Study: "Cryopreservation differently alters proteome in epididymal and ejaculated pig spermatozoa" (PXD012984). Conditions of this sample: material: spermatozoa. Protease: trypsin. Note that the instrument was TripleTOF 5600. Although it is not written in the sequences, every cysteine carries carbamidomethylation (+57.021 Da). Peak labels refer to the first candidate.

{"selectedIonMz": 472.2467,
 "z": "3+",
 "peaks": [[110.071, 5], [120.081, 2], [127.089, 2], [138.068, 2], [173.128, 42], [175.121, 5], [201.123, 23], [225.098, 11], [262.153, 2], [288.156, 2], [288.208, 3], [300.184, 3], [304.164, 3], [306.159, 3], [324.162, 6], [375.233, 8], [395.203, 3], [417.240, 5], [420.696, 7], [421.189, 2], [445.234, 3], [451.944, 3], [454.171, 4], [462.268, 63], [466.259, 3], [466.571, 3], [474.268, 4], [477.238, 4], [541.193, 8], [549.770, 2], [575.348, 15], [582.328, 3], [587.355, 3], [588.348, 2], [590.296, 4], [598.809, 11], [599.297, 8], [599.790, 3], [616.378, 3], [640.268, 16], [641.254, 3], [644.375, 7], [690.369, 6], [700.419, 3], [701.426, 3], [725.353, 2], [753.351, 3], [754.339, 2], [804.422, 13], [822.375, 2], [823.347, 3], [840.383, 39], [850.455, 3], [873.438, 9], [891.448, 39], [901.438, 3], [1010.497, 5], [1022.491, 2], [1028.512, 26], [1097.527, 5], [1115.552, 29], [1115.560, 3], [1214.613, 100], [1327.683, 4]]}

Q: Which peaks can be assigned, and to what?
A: y_1 = 175.121, y_2 = 288.208, y_3 = 375.233, y_4 = 462.268, y_5 = 575.348, y_6 = 690.369, y_7 = 804.422, y_8 = 891.448, y_9 = 1028.512, y_10 = 1115.552, y_11 = 1214.613, y_12 = 1327.683, b_2 = 201.123, b_6^2+ = 306.159, b_7 = 725.353, b_8 = 840.383, b_8^2+ = 420.696, b_9^2+ = 477.238, y_4-NH3 = 445.234, y_8-H2O = 873.438, y_9-H2O = 1010.497, y_10-H2O = 1097.527, y_10-NH3^2+ = 549.770, y_11-H2O^2+ = 598.809, y_11-NH3^2+ = 599.297, b_8-H2O = 822.375, b_8-NH3 = 823.347, b_10-H2O = 1022.491, a_2 = 173.128, precursor-NH3^3+ = 466.571, int SH = 225.098, int LSS = 288.156, imm. H = 110.071

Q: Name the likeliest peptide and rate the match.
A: {"SLVSHSNDLSSLR": "99%"}

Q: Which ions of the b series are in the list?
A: b2, b6, b7, b8 and b9.